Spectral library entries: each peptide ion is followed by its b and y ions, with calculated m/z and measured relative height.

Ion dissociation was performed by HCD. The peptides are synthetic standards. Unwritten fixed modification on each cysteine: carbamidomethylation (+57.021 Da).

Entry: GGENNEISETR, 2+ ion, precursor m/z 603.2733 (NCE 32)
115.050	9	b2
175.119	10	y1
244.093	16	b3
276.167	35	y2
358.136	10	b4
405.209	14	y3
472.179	3	b5
492.241	100	y4
601.221	5	b6
605.325	76	y5
734.368	33	y6
848.411	25	y7
962.454	16	y8

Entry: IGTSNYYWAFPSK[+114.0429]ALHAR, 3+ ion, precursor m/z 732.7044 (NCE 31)
171.113	14	b2
175.119	10	y1
246.156	8	y2
272.160	4	b3
383.215	11	y3
496.299	9	y4
497.283	70	y8 2+
567.336	14	y5
570.817	31	y9 2+
606.336	9	y10 2+
636.299	4	b6
699.375	24	y11 2+
780.907	20	y12 2+
809.474	7	y6
862.439	13	y13 2+
896.506	15	y7
919.460	11	y14 2+
962.976	8	y15 2+
993.559	100	y8
1013.500	4	y16 2+
1042.011	13	y17 2+
1140.627	27	y9
1211.664	20	y10
1397.744	11	y11

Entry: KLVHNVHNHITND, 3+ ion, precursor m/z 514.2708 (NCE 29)
134.045	39	y1
248.088	50	y2
296.682	9	b5 2+
346.216	6	b6 2+
349.135	31	y3
414.746	6	b7 2+
478.314	13	b4
540.297	100	b9 2+
596.839	63	b10 2+
600.779	20	y10 2+
647.362	37	b11 2+
650.313	20	y11 2+
704.384	33	b12 2+
706.855	48	y12 2+
850.380	7	y7
942.527	6	b8

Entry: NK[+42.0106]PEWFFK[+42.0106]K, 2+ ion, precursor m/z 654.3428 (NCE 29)
147.113	4	y1
285.156	58	b2
317.218	9	y2
464.287	11	y3
512.269	12	y7 2+
597.321	4	y8 2+
611.355	10	y4
797.434	12	y5
926.477	4	y6
1023.530	100	y7

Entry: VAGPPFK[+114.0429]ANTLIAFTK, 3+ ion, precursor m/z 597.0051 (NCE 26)
147.113	8	y1
171.113	33	b2
228.134	13	b3
248.160	5	y2
395.229	6	y3
422.240	7	b5
466.266	20	y4
498.767	3	b9 2+
549.291	7	b10 2+
569.308	9	b6
579.350	48	y5
605.833	3	b11 2+
684.388	4	y11 2+
692.434	23	y6
732.914	24	y12 2+
781.440	50	y13 2+
793.482	16	y7
809.951	100	y14 2+
811.446	5	b7
845.470	45	y15 2+
882.483	5	b8
907.525	10	y8
978.562	11	y9
996.526	4	b9
1464.821	4	y12

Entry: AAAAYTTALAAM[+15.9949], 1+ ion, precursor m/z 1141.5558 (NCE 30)
166.053	40	y1
214.119	41	b3
237.090	70	y2
285.156	100	b4
308.127	45	y3
421.212	48	y4
448.219	66	b5
492.249	15	y5
549.267	30	b6
593.296	18	y6
650.314	67	b7
721.352	88	b8
834.436	65	b9
905.473	19	b10

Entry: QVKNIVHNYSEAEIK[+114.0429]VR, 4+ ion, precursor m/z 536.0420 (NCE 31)
175.119	16	y1
228.134	4	b2
258.666	5	y3 2+
274.187	48	y2
315.208	24	y4 2+
379.730	2	y5 2+
410.245	2	b7 2+
467.267	7	b8 2+
516.325	100	y3
548.799	7	b9 2+
592.315	10	b10 2+
623.327	2	b15 3+
629.409	64	y4
638.678	2	y15 3+
656.836	29	b11 2+
682.425	3	b6
692.354	30	b12 2+
730.368	4	y11 2+
756.876	26	b13 2+
758.452	25	y5
813.418	5	b14 2+
829.489	8	y6
958.532	2	y7